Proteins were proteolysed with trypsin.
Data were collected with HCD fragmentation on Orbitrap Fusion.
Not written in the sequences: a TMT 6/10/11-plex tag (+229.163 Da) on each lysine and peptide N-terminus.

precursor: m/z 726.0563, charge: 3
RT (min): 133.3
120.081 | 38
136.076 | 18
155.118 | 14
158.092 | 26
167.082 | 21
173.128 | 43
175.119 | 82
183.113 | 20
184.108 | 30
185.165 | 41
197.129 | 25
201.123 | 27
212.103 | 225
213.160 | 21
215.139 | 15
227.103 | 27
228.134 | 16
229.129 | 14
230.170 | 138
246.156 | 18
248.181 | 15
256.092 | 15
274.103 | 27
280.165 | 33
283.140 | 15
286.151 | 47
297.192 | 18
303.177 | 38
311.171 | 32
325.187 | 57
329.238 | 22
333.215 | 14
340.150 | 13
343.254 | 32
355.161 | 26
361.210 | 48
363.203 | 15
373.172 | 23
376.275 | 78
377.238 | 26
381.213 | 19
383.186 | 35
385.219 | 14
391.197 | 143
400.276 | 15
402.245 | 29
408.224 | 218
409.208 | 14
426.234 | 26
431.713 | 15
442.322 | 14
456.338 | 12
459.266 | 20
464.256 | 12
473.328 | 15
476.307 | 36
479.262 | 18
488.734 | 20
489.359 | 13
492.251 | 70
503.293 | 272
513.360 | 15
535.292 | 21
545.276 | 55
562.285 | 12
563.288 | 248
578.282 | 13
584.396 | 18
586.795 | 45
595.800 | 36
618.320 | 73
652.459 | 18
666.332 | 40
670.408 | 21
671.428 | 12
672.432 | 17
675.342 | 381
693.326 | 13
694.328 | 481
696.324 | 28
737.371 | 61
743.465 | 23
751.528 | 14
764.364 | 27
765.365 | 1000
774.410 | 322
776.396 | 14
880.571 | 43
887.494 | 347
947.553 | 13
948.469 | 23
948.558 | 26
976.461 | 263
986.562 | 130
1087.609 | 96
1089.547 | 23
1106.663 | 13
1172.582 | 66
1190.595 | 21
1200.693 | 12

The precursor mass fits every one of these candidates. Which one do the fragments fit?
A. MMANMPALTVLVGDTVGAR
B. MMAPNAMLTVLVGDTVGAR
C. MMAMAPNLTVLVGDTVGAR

C - MMAMAPNLTVLVGDTVGAR. Count the b and y ions that match: 18 for A, 18 for B and 20 for C.

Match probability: 99%
Peak annotations:
- 158.092: y1-17
- 173.128: int. TV-28
- 175.119: y1
- 183.113: int. TV-18
- 184.108: int. PN-28
- 185.165: int. VL-28
- 197.129: int. LT-18
- 201.123: int. TV
- 212.103: int. PN
- 213.160: int. VL
- 215.139: int. LT
- 228.134: int. NL
- 229.129: y2-17
- 230.170: tag ion
- 246.156: y2
- 256.092: int. GDT-18
- 274.103: int. GDT
- 283.140: int. APN
- 286.151: y3-17
- 303.177: y3
- 325.187: int. PNL
- 333.215: a1
- 361.210: b1
- 373.172: int. VGDT
- 385.219: y4-17
- 402.245: y4
- 426.234: int. PNLT
- 464.256: a2
- 492.251: b2
- 503.293: y5
- 535.292: a3
- 545.276: b3-18
- 563.288: b3
- 618.320: y6
- 666.332: a4
- 675.342: y7
- 694.328: b4
- 737.371: a5
- 765.365: b5
- 774.410: y8
- 887.494: y9
- 948.469: a7
- 976.461: b7
- 986.562: y10
- 1087.609: y11
- 1089.547: b8
- 1172.582: b9-18
- 1190.595: b9
- 1200.693: y12